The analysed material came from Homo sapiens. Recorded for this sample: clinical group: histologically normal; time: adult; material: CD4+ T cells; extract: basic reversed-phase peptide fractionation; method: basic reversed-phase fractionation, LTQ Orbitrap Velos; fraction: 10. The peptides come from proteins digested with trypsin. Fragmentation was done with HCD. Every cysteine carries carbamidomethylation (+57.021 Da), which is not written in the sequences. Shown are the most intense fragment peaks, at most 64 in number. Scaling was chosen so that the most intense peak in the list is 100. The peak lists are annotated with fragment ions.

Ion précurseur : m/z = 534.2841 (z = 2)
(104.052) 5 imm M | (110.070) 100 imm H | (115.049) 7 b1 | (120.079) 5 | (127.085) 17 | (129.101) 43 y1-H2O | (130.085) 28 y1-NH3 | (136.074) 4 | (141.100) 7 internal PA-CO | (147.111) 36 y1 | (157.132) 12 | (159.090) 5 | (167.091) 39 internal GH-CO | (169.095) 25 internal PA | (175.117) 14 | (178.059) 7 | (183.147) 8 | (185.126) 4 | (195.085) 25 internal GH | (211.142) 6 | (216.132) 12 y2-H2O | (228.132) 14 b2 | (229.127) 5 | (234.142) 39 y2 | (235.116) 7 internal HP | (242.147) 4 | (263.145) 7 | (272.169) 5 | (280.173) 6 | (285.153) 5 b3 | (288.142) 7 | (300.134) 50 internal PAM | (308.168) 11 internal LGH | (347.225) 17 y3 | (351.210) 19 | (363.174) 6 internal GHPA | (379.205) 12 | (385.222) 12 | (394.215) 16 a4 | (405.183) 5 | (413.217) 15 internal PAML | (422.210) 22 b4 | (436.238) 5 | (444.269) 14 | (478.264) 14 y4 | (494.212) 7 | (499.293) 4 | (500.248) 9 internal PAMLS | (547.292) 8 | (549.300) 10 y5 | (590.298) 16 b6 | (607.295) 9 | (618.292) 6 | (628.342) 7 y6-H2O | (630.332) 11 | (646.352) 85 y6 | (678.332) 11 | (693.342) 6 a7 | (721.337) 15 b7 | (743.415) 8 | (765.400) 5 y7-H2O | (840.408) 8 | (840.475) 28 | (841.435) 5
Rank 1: (carb)-ALGHPAMLSK
Confidence: firm, 99%
Modifications: carbamylation on the N-terminus; Molecular formula: C46H78N14O13S; Calculated mass: 1066.5593 Da; Mass error: -5.3 ppm; Cleavages seen: 9 of 9; Organism: Homo sapiens; Measured neutral mass: 1066.554 Da